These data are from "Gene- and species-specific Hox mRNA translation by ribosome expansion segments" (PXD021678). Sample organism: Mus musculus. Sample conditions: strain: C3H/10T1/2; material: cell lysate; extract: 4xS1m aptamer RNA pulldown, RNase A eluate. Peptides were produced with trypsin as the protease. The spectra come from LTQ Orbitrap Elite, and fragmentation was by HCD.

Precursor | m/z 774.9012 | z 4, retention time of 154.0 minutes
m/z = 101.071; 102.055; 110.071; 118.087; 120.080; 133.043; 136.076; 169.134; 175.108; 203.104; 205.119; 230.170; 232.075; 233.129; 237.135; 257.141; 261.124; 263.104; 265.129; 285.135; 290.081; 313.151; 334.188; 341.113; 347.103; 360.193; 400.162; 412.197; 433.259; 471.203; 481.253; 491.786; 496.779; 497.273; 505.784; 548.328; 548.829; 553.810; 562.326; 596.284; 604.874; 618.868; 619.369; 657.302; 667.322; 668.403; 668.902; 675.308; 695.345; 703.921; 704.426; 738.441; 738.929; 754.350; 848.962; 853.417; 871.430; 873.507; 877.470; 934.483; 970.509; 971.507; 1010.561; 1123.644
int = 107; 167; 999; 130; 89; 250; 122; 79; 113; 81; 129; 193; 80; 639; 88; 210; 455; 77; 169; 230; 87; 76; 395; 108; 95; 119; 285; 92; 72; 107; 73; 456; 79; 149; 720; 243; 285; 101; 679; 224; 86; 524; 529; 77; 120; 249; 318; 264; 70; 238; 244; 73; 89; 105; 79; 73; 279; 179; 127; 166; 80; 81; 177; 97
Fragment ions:
mz,ion
101.07,Imm-Q
102.06,Imm-E
110.07,Imm-H
118.09,y1
120.08,Imm-F
133.04,Imm-C(cam)
136.08,Imm-Y
175.11,a2
203.10,b2
205.12,y2
230.17,intact tag
232.08,internal AC[+57.0215]
233.13,internal PY-CO
237.14,internal VH
257.14,internal HF-CO
261.12,internal PY
263.10,internal FD
285.14,internal HF
290.08,internal C[+57.0215]E
313.15,b3-H2O
334.19,internal PVH
347.10,internal C[+57.0215]EG
360.19,internal PYV
400.16,internal HFD
433.26,internal VPVH
471.20,internal HFDA
481.25,internal PVHF
496.78,b7-H2O++
497.27,b7-NH3++
505.78,b7++
553.81,b8-NH3++
562.33,b8++
596.28,internal PVHFD
618.87,b9++
619.37,b9++ M+1
657.30,y6-H2O
667.32,internal PVHFDA
668.40,b10++
668.90,b10++ M+1
675.31,y6
703.92,b11++
704.43,b11++ M+1
853.42,y8-H2O
871.43,y8
873.51,b6
970.51,y9
971.51,y9 M+1
1010.56,b7
1123.64,b8
Plausible peptides:
#1 TTQANK[+229.1629]HIIVAC[+57.0215]EGNPYVPVHFDASV (strong)
Modifications: a TMT 6/10/11-plex tag on K6 and carbamidomethylation on C12 | Molecular formula: C135[13C]4H215N36[15N]O41S | Mass error: +1.8 ppm | Bond coverage: 12 of 25 | Species: Bos taurus | Order taken from the database: Q3-K6, C12-Y17, P19-V20, H21-A24